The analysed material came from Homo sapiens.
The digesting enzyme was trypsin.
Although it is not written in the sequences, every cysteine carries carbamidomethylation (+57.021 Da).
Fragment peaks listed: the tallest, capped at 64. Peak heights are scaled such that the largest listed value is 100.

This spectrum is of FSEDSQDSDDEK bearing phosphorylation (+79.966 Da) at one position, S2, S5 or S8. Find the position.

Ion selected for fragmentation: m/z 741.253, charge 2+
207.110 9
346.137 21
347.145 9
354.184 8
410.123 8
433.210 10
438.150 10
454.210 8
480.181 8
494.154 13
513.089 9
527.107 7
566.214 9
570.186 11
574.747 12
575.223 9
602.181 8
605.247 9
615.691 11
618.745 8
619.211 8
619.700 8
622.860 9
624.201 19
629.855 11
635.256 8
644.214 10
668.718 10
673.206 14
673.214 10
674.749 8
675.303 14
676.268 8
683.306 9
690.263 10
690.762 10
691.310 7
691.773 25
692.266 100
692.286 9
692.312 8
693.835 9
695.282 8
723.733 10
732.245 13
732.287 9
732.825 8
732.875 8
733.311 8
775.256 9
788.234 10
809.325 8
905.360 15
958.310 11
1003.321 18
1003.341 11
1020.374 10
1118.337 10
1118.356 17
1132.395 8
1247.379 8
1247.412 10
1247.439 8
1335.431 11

b5 at 566.214, y5 at 673.206 and y6 at 788.234 can be explained by S8 but not by S5. S8 accounts for y10^2 at 624.201, y8 at 1003.321 and y9 at 1118.356, which S2 cannot do. Site = S8; peptide = FSEDSQDS(+79.97)DDEK.

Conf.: firm
Fragment assignments:
207.110 → a2
346.137 → b3-H2O
513.089 → int. DS(+79.97)DD
566.214 → b5
575.223 → y5-H3PO4
615.691 → y10-NH3^2
624.201 → y10^2
673.206 → y5
676.268 → b6-H2O
690.263 → y6-H3PO4
692.266 → parent-H3PO4^2
732.245 → parent-H2O^2
788.234 → y6
905.360 → y8-H3PO4
1003.321 → y8
1020.374 → y9-H3PO4
1118.356 → y9
1247.379 → y10